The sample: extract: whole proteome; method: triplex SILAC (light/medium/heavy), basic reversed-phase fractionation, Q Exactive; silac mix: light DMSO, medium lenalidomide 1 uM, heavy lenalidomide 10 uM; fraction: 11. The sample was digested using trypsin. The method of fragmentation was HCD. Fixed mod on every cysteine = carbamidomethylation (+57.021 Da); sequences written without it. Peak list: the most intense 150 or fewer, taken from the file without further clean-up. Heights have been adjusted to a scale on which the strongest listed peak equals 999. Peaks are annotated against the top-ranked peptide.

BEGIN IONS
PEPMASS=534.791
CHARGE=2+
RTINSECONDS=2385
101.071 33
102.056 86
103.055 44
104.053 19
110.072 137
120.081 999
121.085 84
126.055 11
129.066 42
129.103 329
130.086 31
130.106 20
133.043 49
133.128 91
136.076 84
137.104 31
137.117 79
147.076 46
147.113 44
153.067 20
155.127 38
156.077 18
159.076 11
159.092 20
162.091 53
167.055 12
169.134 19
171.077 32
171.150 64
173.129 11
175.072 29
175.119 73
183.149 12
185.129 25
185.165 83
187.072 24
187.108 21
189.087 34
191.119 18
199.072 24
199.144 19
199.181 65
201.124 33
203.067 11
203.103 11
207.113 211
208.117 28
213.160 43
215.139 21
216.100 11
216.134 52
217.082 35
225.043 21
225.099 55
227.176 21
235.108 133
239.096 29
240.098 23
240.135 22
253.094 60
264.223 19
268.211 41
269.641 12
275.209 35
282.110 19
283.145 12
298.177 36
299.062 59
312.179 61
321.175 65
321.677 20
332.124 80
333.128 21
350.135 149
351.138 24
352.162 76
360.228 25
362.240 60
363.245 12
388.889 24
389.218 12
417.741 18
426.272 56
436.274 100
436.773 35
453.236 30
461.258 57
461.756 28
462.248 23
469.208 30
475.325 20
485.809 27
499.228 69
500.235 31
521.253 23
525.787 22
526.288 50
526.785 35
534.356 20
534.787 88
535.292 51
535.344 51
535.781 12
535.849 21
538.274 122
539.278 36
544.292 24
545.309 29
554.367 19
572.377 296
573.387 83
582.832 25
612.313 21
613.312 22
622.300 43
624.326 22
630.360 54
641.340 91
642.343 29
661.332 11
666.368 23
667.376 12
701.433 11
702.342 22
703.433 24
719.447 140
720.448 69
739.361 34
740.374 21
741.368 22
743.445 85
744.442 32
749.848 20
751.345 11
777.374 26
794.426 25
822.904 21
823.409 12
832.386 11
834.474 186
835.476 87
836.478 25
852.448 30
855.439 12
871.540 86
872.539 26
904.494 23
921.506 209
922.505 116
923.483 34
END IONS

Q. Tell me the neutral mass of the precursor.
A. Taking the proton mass 1.00728 off the m/z and then multiplying by 2 gives 1067.567 Da.

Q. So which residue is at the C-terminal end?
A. Lysine [K].

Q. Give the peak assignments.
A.
147.113,y(1)+ +K
275.209,y(2)+ +K
362.240,y(3)+ +S
475.325,y(4)+ +L
572.377,y(5)+ +P
719.447,y(6)+ +F
360.228,y(6)++
834.474,y(7)+ +D
417.741,y(7)++
921.506,y(8)+ +S
461.258,y(8)++
235.108,b(2)+ +FS
350.135,b(3)+ +D
129.103,y(1)-H2O+
130.086,y(1)-NH3+
554.367,y(5)-H2O+
701.433,y(6)-H2O+
332.124,b(3)-H2O+
207.113,a(2)+
525.787,prec-H2O++
534.787,prec++
173.129,int(LS-CO)
175.072,int(SD-CO)
201.124,int(LS)
203.067,int(SD)
216.134,int(SK)
298.177,int(PLS)
426.272,int(PLSK)
120.081,immonium F
121.085,immonium F iso1
130.106,y(1)-H2O+ iso1
208.117,a(2)+ iso1
333.128,b(3)-H2O+ iso1
351.138,b(3)+ iso1
363.245,y(3)+ iso1
461.756,y(8)++ iso1
535.292,prec++ iso1
720.448,y(6)+ iso1
835.476,y(7)+ iso1
836.478,y(7)+ iso2
922.505,y(8)+ iso1

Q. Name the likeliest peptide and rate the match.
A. FSDFPLSKK
P(correct): 0.99

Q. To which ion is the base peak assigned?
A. m/z 120.081 corresponds to immonium F, i.e. the immonium ion of phenylalanine.